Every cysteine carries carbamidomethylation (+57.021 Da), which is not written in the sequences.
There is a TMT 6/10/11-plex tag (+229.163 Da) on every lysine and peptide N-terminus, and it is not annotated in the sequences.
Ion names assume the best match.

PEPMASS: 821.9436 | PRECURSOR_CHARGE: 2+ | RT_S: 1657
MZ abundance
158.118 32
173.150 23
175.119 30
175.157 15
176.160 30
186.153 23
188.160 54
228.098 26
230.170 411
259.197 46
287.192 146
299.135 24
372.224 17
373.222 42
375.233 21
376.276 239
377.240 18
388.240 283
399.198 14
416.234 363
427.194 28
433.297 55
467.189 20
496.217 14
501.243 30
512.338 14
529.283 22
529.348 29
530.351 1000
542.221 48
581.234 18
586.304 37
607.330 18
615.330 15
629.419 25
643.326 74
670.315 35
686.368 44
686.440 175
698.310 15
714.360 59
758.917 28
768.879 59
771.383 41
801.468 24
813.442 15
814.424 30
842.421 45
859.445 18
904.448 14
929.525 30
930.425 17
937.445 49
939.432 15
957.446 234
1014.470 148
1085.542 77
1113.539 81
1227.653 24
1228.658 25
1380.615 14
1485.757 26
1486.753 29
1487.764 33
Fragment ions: 376.276 [y1], 433.297 [y2], 530.351 [y3], 629.419 [y4], 686.440 [y5], 801.468 [y6], 929.525 [y8], 1227.653 [y12], 287.192 [b1], 416.234 [b2], 529.283 [b3], 586.304 [b4], 643.326 [b5], 714.360 [b6], 771.383 [b7], 842.421 [b8], 957.446 [b9], 1014.470 [b10], 1113.539 [b11], 512.338 [y3-18], 939.432 [b9-18], 259.197 [a1], 388.240 [a2], 615.330 [a5], 686.368 [a6], 814.424 [a8], 1085.542 [a11], 228.098 [int(P[Oxidation]GG)], 299.135 [int(P[Oxidation]GGA)], 427.194 [int(P[Oxidation]GGAGA)], 230.170 [intact tag], 1228.658 [y12+i]
Putative peptide: GEP[Oxidation]GGAGADGVPGK
Estimated probability: 90%
Precursor error: -0.1 ppm
Protein's organism: Mus musculus
Observed mass: 1641.873 Da

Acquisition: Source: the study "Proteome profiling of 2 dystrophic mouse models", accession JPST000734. The sample analysed here came from Mus musculus. The sample: strain: C57BL/6 background; material: tibialis anterior muscle; health: mixed: healthy and Duchenne muscular dystrophy models; time: 16 weeks of age; multiplexed genotypes: wild type, mdx, mdx52 (3 mice each); fraction: IEF fraction 34. The digest was prepared with trypsin. MS/MS on Q Exactive, fragmentation by HCD.